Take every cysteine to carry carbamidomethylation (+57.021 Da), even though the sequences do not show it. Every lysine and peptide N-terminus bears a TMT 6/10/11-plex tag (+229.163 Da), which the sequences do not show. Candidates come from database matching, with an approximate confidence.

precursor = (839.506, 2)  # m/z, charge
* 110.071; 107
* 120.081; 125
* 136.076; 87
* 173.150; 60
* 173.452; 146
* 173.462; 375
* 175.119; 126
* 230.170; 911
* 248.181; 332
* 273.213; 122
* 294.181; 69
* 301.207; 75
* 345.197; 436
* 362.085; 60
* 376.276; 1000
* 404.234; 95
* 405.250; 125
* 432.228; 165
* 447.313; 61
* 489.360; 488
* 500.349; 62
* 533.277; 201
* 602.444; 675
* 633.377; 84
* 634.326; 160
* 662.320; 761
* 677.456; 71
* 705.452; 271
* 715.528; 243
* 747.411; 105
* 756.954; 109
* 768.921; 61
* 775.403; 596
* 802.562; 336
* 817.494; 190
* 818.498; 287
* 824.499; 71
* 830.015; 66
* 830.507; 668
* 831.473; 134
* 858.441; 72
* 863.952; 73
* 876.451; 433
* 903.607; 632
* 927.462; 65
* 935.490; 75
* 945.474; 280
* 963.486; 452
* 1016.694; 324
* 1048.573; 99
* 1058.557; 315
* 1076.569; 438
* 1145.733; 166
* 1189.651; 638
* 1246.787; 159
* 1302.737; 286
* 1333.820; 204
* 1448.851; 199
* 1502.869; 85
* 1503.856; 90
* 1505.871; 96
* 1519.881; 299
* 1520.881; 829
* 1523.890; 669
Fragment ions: 230.17: whole tag; 345.20: b1; 376.28: y1; 404.23: a2; 432.23: b2; 489.36: y2; 533.28: b3; 602.44: y3; 634.33: a4; 662.32: b4; 715.53: y4; 747.41: a5; 775.40: b5; 802.56: y5; 830.51: p-H2O++; 858.44: b6-H2O; 876.45: b6; 903.61: y6; 935.49: a7; 945.47: b7-H2O; 963.49: b7; 1016.69: y7; 1048.57: a8; 1058.56: b8-H2O; 1076.57: b8; 1145.73: y8; 1189.65: b9; 1246.79: y9; 1302.74: b10; 1333.82: y10
Likeliest peptide: DSTEITSILLK
Assignment confidence: very strong
Modified residues: only the fixed ones | Formula: C69[13C]8H134N14[15N]2O24 | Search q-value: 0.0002 | Protein match: E3 ubiquitin-protein ligase HACE1 (HACE1, Q8IYU2)

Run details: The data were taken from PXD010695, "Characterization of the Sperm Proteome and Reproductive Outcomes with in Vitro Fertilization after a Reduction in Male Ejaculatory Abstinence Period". Species of origin: Homo sapiens. Experimental condition: material: sperm from semen; clinical group: normal. Protein cleavage by trypsin. The peptide ions were fragmented by HCD; the mass spectrometer was Orbitrap Fusion.